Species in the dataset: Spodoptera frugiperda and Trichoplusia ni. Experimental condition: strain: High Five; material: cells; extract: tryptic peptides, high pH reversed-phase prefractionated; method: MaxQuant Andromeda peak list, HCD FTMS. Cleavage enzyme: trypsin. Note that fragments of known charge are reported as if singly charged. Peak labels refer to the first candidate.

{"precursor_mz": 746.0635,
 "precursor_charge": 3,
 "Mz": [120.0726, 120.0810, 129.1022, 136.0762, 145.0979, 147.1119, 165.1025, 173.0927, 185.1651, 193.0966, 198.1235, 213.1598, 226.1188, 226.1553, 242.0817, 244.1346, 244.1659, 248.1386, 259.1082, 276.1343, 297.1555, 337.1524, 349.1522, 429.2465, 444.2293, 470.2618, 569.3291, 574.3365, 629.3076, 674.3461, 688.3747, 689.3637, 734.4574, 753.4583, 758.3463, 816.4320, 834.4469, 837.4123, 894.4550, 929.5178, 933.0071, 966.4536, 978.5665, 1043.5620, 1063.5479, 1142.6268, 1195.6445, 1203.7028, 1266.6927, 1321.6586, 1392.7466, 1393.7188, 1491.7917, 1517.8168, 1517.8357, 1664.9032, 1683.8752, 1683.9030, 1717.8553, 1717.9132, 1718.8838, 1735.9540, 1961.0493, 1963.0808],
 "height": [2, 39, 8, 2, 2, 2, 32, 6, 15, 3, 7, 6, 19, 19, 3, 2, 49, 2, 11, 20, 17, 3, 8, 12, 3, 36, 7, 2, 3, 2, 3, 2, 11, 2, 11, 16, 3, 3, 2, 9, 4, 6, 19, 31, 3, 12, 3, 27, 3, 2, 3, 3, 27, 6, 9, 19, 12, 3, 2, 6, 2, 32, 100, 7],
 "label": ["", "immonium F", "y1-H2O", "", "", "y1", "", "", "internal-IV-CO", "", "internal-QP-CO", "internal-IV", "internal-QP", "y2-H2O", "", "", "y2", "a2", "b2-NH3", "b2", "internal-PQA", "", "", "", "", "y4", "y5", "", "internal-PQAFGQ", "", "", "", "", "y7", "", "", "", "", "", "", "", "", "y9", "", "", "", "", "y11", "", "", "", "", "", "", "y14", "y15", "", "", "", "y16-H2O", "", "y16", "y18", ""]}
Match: FQPQAFGQEPKPQAIVPEPK, 99%
Error: -0.1 ppm | Explained intensity: 64% | Cleavages seen: 11 of 19 | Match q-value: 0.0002 | Protein match: Nuclear pore complex protein Nup214 (LOC113491935, A0A7E5V9H4) | Precursor neutral mass: 2235.169 Da